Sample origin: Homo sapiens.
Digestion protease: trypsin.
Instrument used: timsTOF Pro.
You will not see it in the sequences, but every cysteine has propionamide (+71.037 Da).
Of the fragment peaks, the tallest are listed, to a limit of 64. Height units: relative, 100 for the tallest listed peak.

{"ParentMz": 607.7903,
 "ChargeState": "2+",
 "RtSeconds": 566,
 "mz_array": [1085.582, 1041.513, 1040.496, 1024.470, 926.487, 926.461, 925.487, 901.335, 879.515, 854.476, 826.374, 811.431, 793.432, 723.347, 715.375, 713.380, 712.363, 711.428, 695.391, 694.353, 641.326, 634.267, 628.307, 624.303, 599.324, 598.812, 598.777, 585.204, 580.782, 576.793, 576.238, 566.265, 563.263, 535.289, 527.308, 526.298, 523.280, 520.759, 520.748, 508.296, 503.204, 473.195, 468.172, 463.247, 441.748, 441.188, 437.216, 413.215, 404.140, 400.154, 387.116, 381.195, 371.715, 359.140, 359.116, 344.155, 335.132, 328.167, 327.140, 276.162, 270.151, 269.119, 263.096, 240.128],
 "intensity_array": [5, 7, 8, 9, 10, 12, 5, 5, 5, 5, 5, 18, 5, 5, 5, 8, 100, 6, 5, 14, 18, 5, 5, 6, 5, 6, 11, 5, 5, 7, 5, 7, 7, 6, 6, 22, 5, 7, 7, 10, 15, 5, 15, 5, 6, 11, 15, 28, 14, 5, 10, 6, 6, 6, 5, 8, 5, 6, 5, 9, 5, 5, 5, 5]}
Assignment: SSDNVADLHEK [high, 99%]
Molecular formula: C49H79N15O21; Theoretical neutral mass: 1213.5575 Da; Cleavages seen: 7 of 10; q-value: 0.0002; Source protein: Proteasome subunit beta type-5 (PSMB5, P28074); Residues: 247-257; Protein's organism: Homo sapiens; Observed mass: 1213.566 Da
Annotated peaks:
387.116  b4-NH3
404.140  b4
413.215  y3
437.216  int. ADLH
463.247  y8^2
503.204  b5
508.296  y4-H2O
520.759  y9^2
526.298  y4
598.777  p-H2O^2
624.303  y5-NH3
641.326  y5
694.353  y6-H2O
712.363  y6
793.432  y7-H2O
811.431  y7
925.487  y8
1040.496  y9